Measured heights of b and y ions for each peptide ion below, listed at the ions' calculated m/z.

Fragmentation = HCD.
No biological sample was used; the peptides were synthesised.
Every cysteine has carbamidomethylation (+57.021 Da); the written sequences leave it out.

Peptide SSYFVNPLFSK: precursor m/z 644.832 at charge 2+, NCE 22
147.113 4 y1
175.071 17 b2
234.145 20 y2
338.135 41 b3
381.213 18 y3
402.734 1 y7 2+
476.269 4 y8 2+
485.203 29 b4
494.297 2 y4
557.800 71 y9 2+
584.271 22 b5
591.350 39 y5
601.316 5 y10 2+
698.314 6 b6
705.393 85 y6
804.461 100 y7
908.451 4 b8
951.530 89 y8
1055.520 6 b9
1114.593 26 y9
1142.552 1 b10

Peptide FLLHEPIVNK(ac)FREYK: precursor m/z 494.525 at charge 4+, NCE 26
147.113 6 y1
256.155 2 b4 2+
261.160 10 b2
310.176 15 y2
320.676 8 b5 2+
369.203 4 b6 2+
371.698 1 y5 2+
425.745 1 b7 2+
445.919 22 y10 3+
456.751 3 y6 2+
511.303 5 b4
513.772 27 y7 2+
534.619 41 y12 3+
563.306 54 y8 2+
572.314 100 y13 3+
595.320 3 y4
610.009 50 y14 3+
619.848 11 y9 2+
640.345 9 b5
668.375 70 y10 2+
732.896 31 y11 2+
737.398 8 b6
742.388 5 y5
801.425 10 y12 2+
833.459 2 b13 2+
850.482 8 b7
912.494 1 y6
1026.537 5 y7
1125.605 1 y8

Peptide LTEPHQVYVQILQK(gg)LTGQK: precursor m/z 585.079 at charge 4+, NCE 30
147.113 30 y1
215.139 53 b2
275.171 6 y2
332.193 43 y3
344.182 3 b3
353.680 7 b6 2+
394.735 11 y6 2+
403.214 7 b7 2+
433.241 60 y4
457.277 4 y11 3+
458.764 17 y7 2+
484.745 15 b8 2+
515.306 47 y8 2+
534.280 16 b9 2+
546.325 56 y5
571.848 16 y9 2+
578.293 5 b5
598.309 47 b10 2+
633.027 30 y15 3+
635.878 12 y10 2+
654.851 12 b11 2+
665.378 100 y16 3+
685.412 13 y11 2+
688.381 4 b17 3+
708.392 18 y17 3+
731.067 4 b18 3+
742.074 69 y18 3+
766.943 11 y12 2+
775.422 4 b13 2+
788.462 72 y6
805.420 14 b7
816.478 12 y13 2+
880.507 11 y14 2+
896.491 4 b14 2+
916.521 85 y7
949.036 9 y15 2+
968.484 15 b8
997.563 20 y16 2+
1029.605 66 y8
1067.552 13 b9
1142.689 21 y9
1195.611 21 b10
1270.748 5 y10
1308.695 5 b11

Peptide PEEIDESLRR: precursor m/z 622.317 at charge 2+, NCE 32
175.119 87 y1
227.103 68 b2
330.693 49 y5 2+
356.145 69 b3
388.206 7 y6 2+
444.304 4 y3
444.749 50 y7 2+
469.229 18 b4
509.270 100 y8 2+
531.336 18 y4
573.791 36 y9 2+
584.256 58 b5
660.379 75 y5
713.299 7 b6
775.406 24 y6
888.490 9 y7
913.415 5 b8
1017.532 15 y8
1069.516 43 b9
1146.575 8 y9

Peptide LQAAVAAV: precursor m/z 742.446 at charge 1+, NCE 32
189.123 5 y2
242.150 96 b2
260.160 6 y3
313.187 100 b3
359.229 2 y4
384.224 73 b4
483.293 21 b5
554.330 14 b6
625.367 6 b7